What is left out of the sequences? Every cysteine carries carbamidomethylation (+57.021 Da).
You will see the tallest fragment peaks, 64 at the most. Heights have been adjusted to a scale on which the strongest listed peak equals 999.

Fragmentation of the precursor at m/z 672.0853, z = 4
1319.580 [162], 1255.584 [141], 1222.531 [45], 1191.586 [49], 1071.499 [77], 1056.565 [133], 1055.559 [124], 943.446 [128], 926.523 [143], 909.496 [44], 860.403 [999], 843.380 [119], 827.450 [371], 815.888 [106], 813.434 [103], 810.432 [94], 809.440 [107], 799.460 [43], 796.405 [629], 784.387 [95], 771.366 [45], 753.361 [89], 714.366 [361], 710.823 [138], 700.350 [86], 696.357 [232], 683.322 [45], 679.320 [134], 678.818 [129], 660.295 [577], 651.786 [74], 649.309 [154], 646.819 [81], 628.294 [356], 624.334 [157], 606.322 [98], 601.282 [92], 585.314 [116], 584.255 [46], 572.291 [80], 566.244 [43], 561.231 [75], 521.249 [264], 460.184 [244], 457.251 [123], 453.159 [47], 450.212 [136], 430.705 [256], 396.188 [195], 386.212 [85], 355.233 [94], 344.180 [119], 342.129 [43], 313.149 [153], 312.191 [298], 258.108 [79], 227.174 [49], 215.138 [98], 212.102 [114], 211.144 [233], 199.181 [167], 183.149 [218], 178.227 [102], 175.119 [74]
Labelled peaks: 175.119 y1, 183.149 int(PL-CO), 199.181 a2, 211.144 int(PL), 212.102 int(PN), 215.138 int(LT), 227.174 b2, 258.108 int(QE), 312.191 int(PLT), 313.149 int(PSGA), 344.180 int(TEL), 355.233 b3, 386.212 y3-CH4SO, 430.705 y7^2, 450.212 y3, 457.251 y4-CH4SO, 460.184 int(PSGAM(+15.99)), 521.249 y4, 628.294 y12-CH4SO^2, 649.309 y5, 651.786 y12-NH3^2, 660.295 y12^2, 678.818 y13-CH4SO^2, 679.320 y13-CH4SO^2 M+1, 696.357 b6-H2O, 710.823 y13^2, 714.366 b6, 796.405 y7-CH4SO, 799.460 a7, 809.440 b7-H2O, 815.888 y15^2, 827.450 b7, 843.380 y7-NH3, 860.403 y7, 909.496 b8-NH3, 926.523 b8, 943.446 y8-CH4SO, 1055.559 b9, 1056.565 b9 M+1, 1071.499 y10-CH4SO, 1222.531 y11, 1255.584 y12-CH4SO, 1319.580 y12
Call: LLQETELVEPLTPSGAM(+15.99)PNQAQM(+15.99)R
Reliability: 99%
Competing matches: n/a
Modified residues: oxidation on M17 and oxidation on M23
Molecular formula: C113H189N31O40S2
Calculated monoisotopic mass: 2684.3150 Da
Precursor mass error: -1.1 ppm
Bonds covered: 14 of 23
From protein: Receptor tyrosine-protein kinase erbB-2 (ERBB2, P04626)
Location: 690-713
Species: Homo sapiens

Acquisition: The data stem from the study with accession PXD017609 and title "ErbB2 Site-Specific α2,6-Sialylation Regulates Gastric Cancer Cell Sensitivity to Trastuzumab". The sample derives from Homo sapiens. Sample conditions: material: ErbB2 immunoprecipitate, gel band. Digestion protease: trypsin. Instrument and fragmentation method: Orbitrap Fusion, HCD.